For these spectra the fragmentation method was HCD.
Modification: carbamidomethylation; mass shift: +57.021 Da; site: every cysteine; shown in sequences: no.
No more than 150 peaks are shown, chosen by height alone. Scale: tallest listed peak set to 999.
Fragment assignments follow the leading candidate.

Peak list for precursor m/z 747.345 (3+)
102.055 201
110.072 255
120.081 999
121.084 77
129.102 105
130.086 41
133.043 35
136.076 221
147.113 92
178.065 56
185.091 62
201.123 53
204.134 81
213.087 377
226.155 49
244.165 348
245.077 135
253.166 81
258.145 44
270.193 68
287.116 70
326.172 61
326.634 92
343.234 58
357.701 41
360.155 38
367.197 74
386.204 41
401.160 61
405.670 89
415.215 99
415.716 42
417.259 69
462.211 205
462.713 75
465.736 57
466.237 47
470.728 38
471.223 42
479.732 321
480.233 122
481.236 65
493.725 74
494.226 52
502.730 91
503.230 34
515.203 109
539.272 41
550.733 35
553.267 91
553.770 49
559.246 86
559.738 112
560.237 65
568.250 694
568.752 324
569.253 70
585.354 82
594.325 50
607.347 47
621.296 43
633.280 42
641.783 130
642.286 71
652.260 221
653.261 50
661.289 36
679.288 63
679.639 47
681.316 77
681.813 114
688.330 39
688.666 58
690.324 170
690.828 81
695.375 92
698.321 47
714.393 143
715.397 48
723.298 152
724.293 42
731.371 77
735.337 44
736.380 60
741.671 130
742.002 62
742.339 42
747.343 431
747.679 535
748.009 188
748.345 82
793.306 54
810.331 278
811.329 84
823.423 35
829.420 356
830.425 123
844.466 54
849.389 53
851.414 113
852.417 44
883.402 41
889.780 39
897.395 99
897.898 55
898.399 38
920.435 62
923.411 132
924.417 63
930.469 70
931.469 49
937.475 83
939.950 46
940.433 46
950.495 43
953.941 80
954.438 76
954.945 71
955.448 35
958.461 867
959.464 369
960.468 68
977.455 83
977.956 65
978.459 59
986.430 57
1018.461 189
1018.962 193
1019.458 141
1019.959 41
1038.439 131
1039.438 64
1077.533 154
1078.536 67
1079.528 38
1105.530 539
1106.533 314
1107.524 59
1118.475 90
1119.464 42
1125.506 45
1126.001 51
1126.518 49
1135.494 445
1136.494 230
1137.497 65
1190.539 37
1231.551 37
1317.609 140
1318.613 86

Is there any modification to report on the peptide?
No reportable modification.

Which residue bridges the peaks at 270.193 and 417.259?
The two peaks differ by 147.066; this matches phenylalanine (F), residue mass 147.068.

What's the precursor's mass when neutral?
That works out to 2239.013 Da: (m/z − 1.00728) × 3.

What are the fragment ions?
287.116 y2 +HM
401.160 y3 +N
515.203 y4 +N
652.260 y5 +H
326.634 y5++
723.298 y6 +A
810.331 y7 +S
405.670 y7++
923.411 y8 +L
462.211 y8++
1038.439 y9 +D
1135.494 y10 +P
568.250 y10++
641.783 y11++ +F
270.193 b2 +LR
417.259 b3 +F
585.354 b5 +PA
714.393 b6 +E
357.701 b6++
829.420 b7 +D
415.215 b7++
958.461 b8 +E
479.732 b8++
1105.530 b9 +F
553.267 b9++
1317.609 b11 +PD
920.435 b16++
977.455 b17++ +N
793.306 y7-NH3
1118.475 y10-NH3
559.246 y10-H2O++
559.738 y10-NH3++
253.166 b2-NH3
470.728 b8-H2O++
471.223 b8-NH3++
930.469 a8
1077.533 a9
741.671 precursor-NH3+++
747.343 precursor+++
185.091 internal-PD-CO
201.123 internal-LS
213.087 internal-PD
245.077 internal-ED
326.172 internal-PDL
360.155 internal-FPD
621.296 internal-PDLSAH
102.055 imm E
110.072 imm H
120.081 imm F
121.084 imm F M+1
415.716 b7++ M+1
462.713 y8++ M+1
480.233 b8++ M+1
553.770 b9++ M+1
560.237 y10-NH3++ M+1
568.752 y10++ M+1
569.253 y10++ M+2
642.286 y11++ M+1
653.261 y5 M+1
715.397 b6 M+1
742.002 precursor-NH3+++ M+1
742.339 precursor-NH3+++ M+2
747.679 precursor+++ M+1
748.009 precursor+++ M+2
748.345 precursor+++ M+3
811.329 y7 M+1
830.425 b7 M+1
924.417 y8 M+1
931.469 a8 M+1
959.464 b8 M+1
960.468 b8 M+2
977.956 b17++ M+1
978.459 b17++ M+2
1039.438 y9 M+1
1078.536 a9 M+1
1106.533 b9 M+1
1136.494 y10 M+1
1137.497 y10 M+2
1318.613 b11 M+1

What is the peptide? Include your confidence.
LRFPAEDEFPDLSAHNNHM (0.99)

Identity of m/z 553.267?
At m/z 553.267 the ion is b9++, which denotes the first 9 residues (LRFPAEDEF), charge 2+.

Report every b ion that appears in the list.
b2, b3, b5, b6, b7, b8, b9, b11, b16 and b17.

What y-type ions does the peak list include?
y2, y3, y4, y5, y6, y7, y8, y9, y10 and y11.

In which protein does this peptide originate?
Creatine kinase B-type (CKB, P12277), residues 12 to 30.